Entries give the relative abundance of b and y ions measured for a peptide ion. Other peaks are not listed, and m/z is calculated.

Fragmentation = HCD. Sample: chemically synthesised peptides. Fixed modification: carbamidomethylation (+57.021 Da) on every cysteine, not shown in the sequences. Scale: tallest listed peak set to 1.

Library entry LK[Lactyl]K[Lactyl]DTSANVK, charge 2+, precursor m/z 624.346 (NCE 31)
(147.11 0.925) <y(1)>
(246.18 0.150) <y(2)>
(310.17 0.020) <y(6)^2>
(314.21 0.441) <b(2)>
(360.22 0.143) <y(3)>
(409.22 0.131) <b(6)^2>
(431.26 0.136) <y(4)>
(467.75 0.067) <y(8)^2>
(514.32 0.161) <b(3)>
(518.29 0.188) <y(5)>
(567.80 0.437) <y(9)^2>
(619.34 0.226) <y(6)>
(629.35 0.096) <b(4)>
(734.37 0.572) <y(7)>
(817.43 0.020) <b(6)>
(934.48 1.000) <y(8)>
(1002.51 0.034) <b(8)>
(1101.58 0.031) <b(9)>
(1134.60 0.129) <y(9)>

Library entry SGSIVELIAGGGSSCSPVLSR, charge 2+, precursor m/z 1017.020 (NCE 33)
(145.06 0.031) <b(2)>
(175.12 0.188) <y(1)>
(262.15 0.101) <y(2)>
(345.18 0.129) <b(4)>
(375.24 0.066) <y(3)>
(444.25 0.091) <b(5)>
(571.36 0.099) <y(5)>
(573.29 0.105) <b(6)>
(658.39 0.076) <y(6)>
(686.37 0.151) <b(7)>
(799.46 0.065) <b(8)>
(905.45 0.064) <y(8)>
(992.48 0.080) <y(9)>
(1049.50 0.143) <y(10)>
(1106.53 0.275) <y(11)>
(1163.55 0.916) <y(12)>
(1234.58 1.000) <y(13)>
(1347.67 0.421) <y(14)>
(1460.75 0.176) <y(15)>
(1589.80 0.163) <y(16)>
(1688.86 0.059) <y(17)>

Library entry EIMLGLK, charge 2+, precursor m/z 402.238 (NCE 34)
(147.11 0.730) <y(1)>
(243.13 0.079) <b(2)>
(260.20 0.250) <y(2)>
(317.22 1.000) <y(3)>
(430.30 0.773) <y(4)>
(561.34 0.679) <y(5)>
(674.43 0.039) <y(6)>

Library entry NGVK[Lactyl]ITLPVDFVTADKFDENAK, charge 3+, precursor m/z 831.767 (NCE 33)
(147.11 0.092) <y(1)>
(172.07 0.464) <b(2)>
(218.15 0.068) <y(2)>
(271.14 0.554) <b(3)>
(332.19 0.078) <y(3)>
(362.17 0.038) <y(6)^2>
(461.24 0.131) <y(4)>
(471.26 0.297) <b(4)>
(483.73 0.011) <y(8)^2>
(519.25 0.012) <y(9)^2>
(569.77 0.044) <y(10)^2>
(576.26 0.055) <y(5)>
(584.34 0.044) <b(5)>
(619.31 0.021) <y(11)^2>
(685.39 0.021) <b(6)>
(692.84 0.063) <y(12)^2>
(723.33 0.130) <y(6)>
(750.35 0.119) <y(13)^2>
(798.47 0.023) <b(7)>
(799.89 0.044) <y(14)^2>
(848.41 1.000) <y(15)^2>
(851.43 0.174) <y(7)>
(904.96 0.173) <y(16)^2>
(955.48 0.170) <y(17)^2>
(966.45 0.171) <y(8)>
(1012.02 0.100) <y(18)^2>
(1017.03 0.015) <b(18)^2>
(1037.49 0.204) <y(9)>
(1109.62 0.011) <b(10)>
(1112.08 0.027) <y(19)^2>
(1138.54 0.512) <y(10)>
(1237.61 0.225) <y(11)>
(1384.67 0.150) <y(12)>
(1499.70 0.192) <y(13)>
(1598.77 0.060) <y(14)>
(1695.82 0.371) <y(15)>
(1808.91 0.016) <y(16)>
(1909.95 0.019) <y(17)>

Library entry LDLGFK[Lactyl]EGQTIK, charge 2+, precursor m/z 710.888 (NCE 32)
(147.11 0.432) <y(1)>
(229.12 0.940) <b(2)>
(260.20 0.144) <y(2)>
(338.19 0.010) <y(6)^2>
(342.20 0.126) <b(3)>
(361.24 0.239) <y(3)>
(399.22 0.160) <b(4)>
(438.25 0.125) <y(7)^2>
(489.30 0.095) <y(4)>
(511.78 0.192) <y(8)^2>
(540.29 0.040) <y(9)^2>
(546.29 0.061) <b(5)>
(546.32 0.571) <y(5)>
(596.83 0.238) <y(10)^2>
(654.35 0.009) <y(11)^2>
(675.37 0.748) <y(6)>
(746.41 0.046) <b(6)>
(875.48 0.860) <y(7)>
(932.47 0.021) <b(8)>
(1022.55 0.326) <y(8)>
(1079.57 1.000) <y(9)>
(1161.58 0.019) <b(10)>
(1192.66 0.154) <y(10)>
(1307.68 0.123) <y(11)>

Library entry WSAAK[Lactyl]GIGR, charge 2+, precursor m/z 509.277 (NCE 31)
(175.12 0.288) <y(1)>
(232.14 0.268) <y(2)>
(274.12 0.226) <b(2)>
(301.68 0.162) <y(5)^2>
(337.20 0.098) <y(6)^2>
(345.16 0.059) <b(3)>
(345.22 0.074) <y(3)>
(372.72 0.044) <y(7)^2>
(402.25 0.843) <y(4)>
(416.19 0.055) <b(4)>
(602.36 0.450) <y(5)>
(673.33 0.003) <b(6)>
(673.40 0.482) <y(6)>
(744.44 1.000) <y(7)>
(831.47 0.890) <y(8)>